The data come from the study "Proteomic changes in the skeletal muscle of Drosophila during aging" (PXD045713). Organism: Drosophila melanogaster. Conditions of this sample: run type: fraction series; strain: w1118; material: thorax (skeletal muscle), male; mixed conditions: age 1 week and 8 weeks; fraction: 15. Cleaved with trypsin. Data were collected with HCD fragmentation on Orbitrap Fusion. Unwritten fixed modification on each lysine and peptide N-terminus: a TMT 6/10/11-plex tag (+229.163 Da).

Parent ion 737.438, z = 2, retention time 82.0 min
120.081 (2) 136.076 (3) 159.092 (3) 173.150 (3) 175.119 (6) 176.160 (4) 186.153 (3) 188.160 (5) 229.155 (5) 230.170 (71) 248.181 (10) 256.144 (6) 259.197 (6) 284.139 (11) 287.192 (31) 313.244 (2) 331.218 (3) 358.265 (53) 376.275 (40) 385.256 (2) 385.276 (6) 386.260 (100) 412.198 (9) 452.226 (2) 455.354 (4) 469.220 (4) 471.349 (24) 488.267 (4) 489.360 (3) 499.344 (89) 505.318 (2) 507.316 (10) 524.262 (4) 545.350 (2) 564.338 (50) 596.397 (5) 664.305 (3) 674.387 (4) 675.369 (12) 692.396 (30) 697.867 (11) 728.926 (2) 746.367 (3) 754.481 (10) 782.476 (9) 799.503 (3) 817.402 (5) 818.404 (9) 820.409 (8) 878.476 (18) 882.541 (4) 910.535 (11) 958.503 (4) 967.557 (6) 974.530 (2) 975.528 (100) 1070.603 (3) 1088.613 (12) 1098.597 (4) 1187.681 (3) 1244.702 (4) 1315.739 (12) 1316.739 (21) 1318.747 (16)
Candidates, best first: {"GVLPWQGMK": "99%"}
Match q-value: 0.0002; Source protein: Casein kinase I isoform alpha (CkIalpha, P54367); Protein positions: 220-228; Organism: Drosophila melanogaster; Measured neutral mass: 1472.861 Da; Order not fixed by the main ion series: none
Fragment matches: 159.092 is imm. W; 230.170 is intact tag; 256.144 is internal-PW-CO; 259.197 is a1; 284.139 is internal-PW; 287.192 is b1; 358.265 is a2; 376.275 is y1; 386.260 is b2; 412.198 is internal-PWQ; 469.220 is internal-PWQG; 471.349 is a3; 488.267 is y6++; 499.344 is b3; 507.316 is y2; 564.338 is y3; 596.397 is b4; 674.387 is y4-H2O; 675.369 is y4-NH3; 692.396 is y4; 728.926 is p-NH3++; 754.481 is a5; 782.476 is b5; 878.476 is y5; 882.541 is a6; 910.535 is b6; 958.503 is y6-NH3; 967.557 is b7; 975.528 is y6; 1070.603 is a8; 1088.613 is y7; 1098.597 is b8; 1187.681 is y8